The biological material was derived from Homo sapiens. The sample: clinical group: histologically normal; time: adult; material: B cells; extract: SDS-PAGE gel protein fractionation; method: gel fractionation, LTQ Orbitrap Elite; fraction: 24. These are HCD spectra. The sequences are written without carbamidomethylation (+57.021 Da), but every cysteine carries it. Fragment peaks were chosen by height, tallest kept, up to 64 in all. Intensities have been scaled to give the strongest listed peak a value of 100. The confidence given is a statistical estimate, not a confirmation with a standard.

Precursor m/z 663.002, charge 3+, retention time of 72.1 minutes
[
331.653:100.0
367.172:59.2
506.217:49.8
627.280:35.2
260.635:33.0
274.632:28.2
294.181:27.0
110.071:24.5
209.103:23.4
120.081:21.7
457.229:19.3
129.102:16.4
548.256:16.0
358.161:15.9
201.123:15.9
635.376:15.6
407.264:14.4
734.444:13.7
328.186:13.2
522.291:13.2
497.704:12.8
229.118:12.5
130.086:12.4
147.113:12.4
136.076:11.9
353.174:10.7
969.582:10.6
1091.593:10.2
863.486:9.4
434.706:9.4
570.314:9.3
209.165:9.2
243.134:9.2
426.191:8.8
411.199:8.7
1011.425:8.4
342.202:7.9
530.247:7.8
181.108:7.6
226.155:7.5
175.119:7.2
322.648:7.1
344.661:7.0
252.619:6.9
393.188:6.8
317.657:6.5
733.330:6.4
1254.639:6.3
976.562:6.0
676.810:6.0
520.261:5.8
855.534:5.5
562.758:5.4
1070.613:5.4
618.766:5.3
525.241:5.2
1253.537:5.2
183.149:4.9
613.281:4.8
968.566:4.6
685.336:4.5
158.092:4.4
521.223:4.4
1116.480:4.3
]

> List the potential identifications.
HATTHNAYDLEVIDIFK
Assignment confidence: 0.99

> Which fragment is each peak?
m/z 110.071: Imm-H
m/z 120.081: Imm-F
m/z 129.102: y1-H2O
m/z 130.086: y1-NH3
m/z 136.076: Imm-Y
m/z 147.113: y1
m/z 181.108: a2
m/z 201.123: internal DL-CO
m/z 209.103: b2
m/z 229.118: internal DL
m/z 243.134: internal LE
m/z 274.632: b5^2
m/z 294.181: y2
m/z 322.648: b6-H2O^2
m/z 328.186: internal VID
m/z 331.653: b6^2
m/z 342.202: internal LEV
m/z 358.161: internal DLE
m/z 367.172: b7^2
m/z 393.188: b4-H2O
m/z 407.264: y3
m/z 411.199: b4
m/z 457.229: internal DLEV
m/z 497.704: b9-NH3^2
m/z 506.217: b9^2
m/z 520.261: a5
m/z 521.223: internal YDLE
m/z 522.291: y4
m/z 530.247: b5-H2O
m/z 548.256: b5
m/z 562.758: b10^2
m/z 618.766: b11-NH3^2
m/z 627.280: b11^2
m/z 635.376: y5
m/z 676.810: b12^2
m/z 733.330: b7
m/z 734.444: y6
m/z 863.486: y7
m/z 976.562: y8
m/z 1011.425: b9
m/z 1091.593: y9

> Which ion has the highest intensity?
That's b6^2 at m/z 331.653, in other words the first 6 residues (HATTHN), charge 2+.

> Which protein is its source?
Poly [ADP-ribose] polymerase 1 (PARP1, P09874), residues 822 to 838.

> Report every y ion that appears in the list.
y1, y2, y3, y4, y5, y6, y7, y8 and y9.

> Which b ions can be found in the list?
b2, b4, b5, b6, b7, b9, b10, b11 and b12.